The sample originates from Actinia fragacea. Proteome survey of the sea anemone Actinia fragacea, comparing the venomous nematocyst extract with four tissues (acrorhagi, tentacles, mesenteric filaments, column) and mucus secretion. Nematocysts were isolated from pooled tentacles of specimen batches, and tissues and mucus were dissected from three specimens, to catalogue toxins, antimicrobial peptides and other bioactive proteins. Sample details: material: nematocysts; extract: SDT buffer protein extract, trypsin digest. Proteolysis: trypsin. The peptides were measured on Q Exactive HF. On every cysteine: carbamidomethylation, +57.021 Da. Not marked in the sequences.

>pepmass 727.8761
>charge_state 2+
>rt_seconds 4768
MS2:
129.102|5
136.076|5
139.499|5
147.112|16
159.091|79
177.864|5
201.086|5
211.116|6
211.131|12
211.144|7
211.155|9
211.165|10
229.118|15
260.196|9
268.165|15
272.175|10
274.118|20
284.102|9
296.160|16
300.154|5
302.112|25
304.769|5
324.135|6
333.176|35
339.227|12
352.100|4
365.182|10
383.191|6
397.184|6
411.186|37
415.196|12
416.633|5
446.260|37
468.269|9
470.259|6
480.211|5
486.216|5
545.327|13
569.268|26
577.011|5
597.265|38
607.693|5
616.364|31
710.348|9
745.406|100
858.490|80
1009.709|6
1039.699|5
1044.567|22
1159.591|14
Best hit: (-17.03)-QAIDWIEAVLGEK
Posterior probability: 90%
Modifications: cyclisation to pyroglutamate on the N-terminus; Elemental formula: C67H103N15O21; Theoretical neutral mass: 1453.7453 Da; Error: -5.3 ppm; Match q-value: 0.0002; Protein: Transgelin (LOC116290234, A0A6P8HBT5); Position in protein: 29-41; Neutral mass: 1453.738 Da; Order not shown by the fragments: Q1-I3, G11-E12
Matched peaks:
129.102 → y1-H2O
147.112 → y1
159.091 → immonium W
201.086 → EA internal
229.118 → ID internal
268.165 → a3
274.118 → DW-CO internal
296.160 → b3
300.154 → AID internal
302.112 → DW internal
333.176 → y3
383.191 → a4
411.186 → b4
415.196 → IDW internal
446.260 → y4
545.327 → y5
569.268 → a5
597.265 → b5
616.364 → y6
710.348 → b6
745.406 → y7
858.490 → y8
1044.567 → y9
1159.591 → y10